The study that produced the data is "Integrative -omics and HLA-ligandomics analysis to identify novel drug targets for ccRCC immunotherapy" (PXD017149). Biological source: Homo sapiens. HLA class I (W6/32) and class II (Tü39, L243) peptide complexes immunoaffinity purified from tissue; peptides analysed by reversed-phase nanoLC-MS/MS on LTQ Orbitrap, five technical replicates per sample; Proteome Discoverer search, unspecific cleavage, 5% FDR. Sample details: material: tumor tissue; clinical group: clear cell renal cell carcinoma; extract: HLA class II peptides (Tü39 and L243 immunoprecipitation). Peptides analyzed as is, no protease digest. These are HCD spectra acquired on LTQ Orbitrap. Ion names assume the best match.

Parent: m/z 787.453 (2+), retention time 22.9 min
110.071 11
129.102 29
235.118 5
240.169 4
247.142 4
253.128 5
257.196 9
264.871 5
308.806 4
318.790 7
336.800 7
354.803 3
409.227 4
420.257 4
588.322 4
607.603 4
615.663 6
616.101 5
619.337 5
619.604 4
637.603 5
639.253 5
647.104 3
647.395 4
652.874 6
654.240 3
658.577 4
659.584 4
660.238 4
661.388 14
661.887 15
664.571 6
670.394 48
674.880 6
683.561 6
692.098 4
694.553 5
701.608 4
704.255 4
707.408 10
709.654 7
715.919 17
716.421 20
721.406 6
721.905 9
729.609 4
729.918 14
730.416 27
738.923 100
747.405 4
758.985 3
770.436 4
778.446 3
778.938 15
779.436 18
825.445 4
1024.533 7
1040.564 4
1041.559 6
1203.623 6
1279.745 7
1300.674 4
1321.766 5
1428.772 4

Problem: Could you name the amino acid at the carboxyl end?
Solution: Residue: proline (P).

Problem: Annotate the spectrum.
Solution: 253.128 y2 | 409.227 y3 | 1041.559 y8 | 257.196 b2 | 420.257 b3 | 825.445 b6 | 1321.766 b10 | 661.388 b10^2 | 729.918 b11^2 | 235.118 y2-18 | 619.337 y5-17 | 1024.533 y8-17 | 1300.674 y10-17 | 1428.772 y11-17 | 240.169 b2-17 | 652.874 b10-17^2 | 721.406 b11-17^2 | 778.446 p-18^2 | 778.938 p-17^2 | 110.071 immonium H | 661.887 b10^2 iso1 | 721.905 b11-17^2 iso1 | 779.436 p-17^2 iso1

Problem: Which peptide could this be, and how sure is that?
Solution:
#1 KKYLYEIARRHP (very strong)

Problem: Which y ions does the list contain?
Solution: y2, y3 and y8.

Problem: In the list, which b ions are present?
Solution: b2, b3, b6, b10 and b11.